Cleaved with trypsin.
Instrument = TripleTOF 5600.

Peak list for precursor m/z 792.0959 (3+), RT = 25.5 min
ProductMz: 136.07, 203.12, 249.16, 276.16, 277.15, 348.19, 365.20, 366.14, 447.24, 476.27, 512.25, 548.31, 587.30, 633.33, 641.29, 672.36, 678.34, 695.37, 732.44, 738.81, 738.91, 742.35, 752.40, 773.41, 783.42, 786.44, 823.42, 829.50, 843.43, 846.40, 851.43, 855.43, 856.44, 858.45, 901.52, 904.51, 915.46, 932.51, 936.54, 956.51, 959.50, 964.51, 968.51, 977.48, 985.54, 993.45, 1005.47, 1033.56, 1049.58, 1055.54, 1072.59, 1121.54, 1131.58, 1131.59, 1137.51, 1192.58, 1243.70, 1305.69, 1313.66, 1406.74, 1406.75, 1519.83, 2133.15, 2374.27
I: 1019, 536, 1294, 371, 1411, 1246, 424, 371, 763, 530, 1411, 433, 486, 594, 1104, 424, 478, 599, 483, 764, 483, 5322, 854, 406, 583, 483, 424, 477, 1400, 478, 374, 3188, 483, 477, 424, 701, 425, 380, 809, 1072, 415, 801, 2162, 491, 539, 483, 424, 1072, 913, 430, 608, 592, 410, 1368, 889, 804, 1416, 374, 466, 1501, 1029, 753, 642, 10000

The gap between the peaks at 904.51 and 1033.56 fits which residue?
Measured gap 129.05 versus residue mass 129.04: a match to glutamate (E).

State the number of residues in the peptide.
It contains 20 residues.

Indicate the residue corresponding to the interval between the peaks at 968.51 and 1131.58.
Taking the difference yields 163.07, in agreement with tyrosine (Y), residue mass 163.06.

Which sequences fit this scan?
LYAVVTKEEPIYIITEFM[Oxidation]AK
Estimated confidence: high

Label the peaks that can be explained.
136.07 (imm(Y)), 249.16 (a2), 277.15 (b2), 348.19 (b3), 512.25 (y4), 641.29 (y5), 678.34 (y6-CH4SO), 695.37 (b12-NH3(2+)), 742.35 (y6), 855.43 (y7), 904.51 (b8), 932.51 (y16-CH4SO(2+)), 964.51 (y16(2+)), 968.51 (y8), 1033.56 (b9), 1049.58 (y18(2+)), 1131.58 (y9), 1243.70 (b11), 1406.75 (b12), 1519.83 (b13), 2374.27 (precursor)

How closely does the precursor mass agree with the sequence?
m/z (calc) = 792.0920; error = +4.9 ppm.